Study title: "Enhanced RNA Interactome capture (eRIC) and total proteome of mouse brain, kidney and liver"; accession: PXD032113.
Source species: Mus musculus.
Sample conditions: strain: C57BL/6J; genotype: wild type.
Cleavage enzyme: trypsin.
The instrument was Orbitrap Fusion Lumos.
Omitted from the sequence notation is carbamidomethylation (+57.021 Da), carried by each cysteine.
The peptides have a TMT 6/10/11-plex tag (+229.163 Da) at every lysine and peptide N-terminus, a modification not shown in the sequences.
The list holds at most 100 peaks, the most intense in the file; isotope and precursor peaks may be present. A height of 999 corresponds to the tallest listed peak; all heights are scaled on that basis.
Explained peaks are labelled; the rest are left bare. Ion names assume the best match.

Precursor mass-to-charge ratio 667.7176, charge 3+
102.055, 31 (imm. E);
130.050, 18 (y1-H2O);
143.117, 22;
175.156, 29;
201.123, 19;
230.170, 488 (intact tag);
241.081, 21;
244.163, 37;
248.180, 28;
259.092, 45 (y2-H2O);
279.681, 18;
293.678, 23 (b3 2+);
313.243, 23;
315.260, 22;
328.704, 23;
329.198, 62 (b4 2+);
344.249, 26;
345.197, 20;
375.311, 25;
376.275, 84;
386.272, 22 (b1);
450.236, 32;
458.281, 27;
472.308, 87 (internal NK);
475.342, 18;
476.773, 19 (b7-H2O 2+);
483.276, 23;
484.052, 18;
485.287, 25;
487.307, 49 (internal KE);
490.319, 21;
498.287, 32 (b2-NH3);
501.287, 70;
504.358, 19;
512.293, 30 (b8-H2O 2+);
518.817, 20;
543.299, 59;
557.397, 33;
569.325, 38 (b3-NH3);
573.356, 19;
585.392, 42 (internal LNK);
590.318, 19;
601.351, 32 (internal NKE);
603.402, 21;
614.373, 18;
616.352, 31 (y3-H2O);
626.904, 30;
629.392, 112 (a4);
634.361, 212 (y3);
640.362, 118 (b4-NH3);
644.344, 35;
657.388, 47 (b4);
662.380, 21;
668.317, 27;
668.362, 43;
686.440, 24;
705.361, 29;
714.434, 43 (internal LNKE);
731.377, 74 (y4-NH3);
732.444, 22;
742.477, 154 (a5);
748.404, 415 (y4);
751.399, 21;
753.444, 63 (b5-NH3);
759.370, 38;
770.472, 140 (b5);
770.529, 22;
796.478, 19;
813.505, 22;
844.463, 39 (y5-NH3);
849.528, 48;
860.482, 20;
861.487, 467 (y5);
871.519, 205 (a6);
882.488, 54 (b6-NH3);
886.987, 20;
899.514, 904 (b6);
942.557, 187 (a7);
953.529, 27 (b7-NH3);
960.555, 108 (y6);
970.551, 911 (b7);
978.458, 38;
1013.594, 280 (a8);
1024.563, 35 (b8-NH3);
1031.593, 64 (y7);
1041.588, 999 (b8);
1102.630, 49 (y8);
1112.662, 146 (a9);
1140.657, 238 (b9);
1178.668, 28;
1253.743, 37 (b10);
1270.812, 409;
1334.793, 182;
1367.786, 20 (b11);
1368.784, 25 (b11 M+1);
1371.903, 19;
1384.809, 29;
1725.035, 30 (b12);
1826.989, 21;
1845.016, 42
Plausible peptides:
#1 REAALEAAVLNKEE, probability 99%
PTMs: only the fixed ones
Formula: C81[13C]8H151N21[15N]2O28
Calculated monoisotopic mass: 2000.1308 Da
Precursor mass error: +0.1 ppm
Bond coverage: 11 of 13
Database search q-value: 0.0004
Protein: Constitutive coactivator of PPAR-gamma-like protein 1 (FAM120A, Q6A0A9)
Residues: 1099-1112
Taxon: Mus musculus
Precursor neutral mass: 2000.131 Da